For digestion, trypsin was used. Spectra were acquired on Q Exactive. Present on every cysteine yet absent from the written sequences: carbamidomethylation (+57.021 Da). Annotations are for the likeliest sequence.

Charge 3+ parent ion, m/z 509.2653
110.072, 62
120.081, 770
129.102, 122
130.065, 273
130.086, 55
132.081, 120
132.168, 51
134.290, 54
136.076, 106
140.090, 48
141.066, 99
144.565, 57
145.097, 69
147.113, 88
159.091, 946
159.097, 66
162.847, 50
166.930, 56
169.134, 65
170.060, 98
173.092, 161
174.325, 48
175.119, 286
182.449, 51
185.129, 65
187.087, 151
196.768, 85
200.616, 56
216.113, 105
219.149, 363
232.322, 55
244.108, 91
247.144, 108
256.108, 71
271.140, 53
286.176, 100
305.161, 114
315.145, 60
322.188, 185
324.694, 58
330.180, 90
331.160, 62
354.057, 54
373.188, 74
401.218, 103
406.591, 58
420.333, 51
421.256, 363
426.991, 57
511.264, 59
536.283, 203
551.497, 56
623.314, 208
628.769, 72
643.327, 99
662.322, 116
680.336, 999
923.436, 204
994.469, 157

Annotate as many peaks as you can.
y_1: 175.12
y_2: 322.19
y_3: 421.26
y_4: 536.28
y_5: 623.31
y_6: 680.34
y_8: 923.44
y_9: 994.47
b_2: 247.14
y_2-NH3: 305.16
y_6-H2O: 662.32
b_3-H2O: 330.18
b_4-H2O: 401.22
a_2: 219.15
internal-TA-CO: 145.10
internal-TA: 173.09
internal-AI: 185.13
internal-GW-CO: 216.11
internal-GW: 244.11
internal-TAI: 286.18
internal-AGW: 315.15
imm F: 120.08
imm W: 159.09

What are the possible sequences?
VFTAIAGWGSDVFR, secure

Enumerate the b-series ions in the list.
b2.

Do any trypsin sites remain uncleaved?
None.

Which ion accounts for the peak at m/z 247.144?
For m/z 247.144, the assignment is b_2: the first 2 residues (VF), charge 1+.

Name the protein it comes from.
Aquaporin 7 (AQP7, E6ZG26), residues 234 to 247.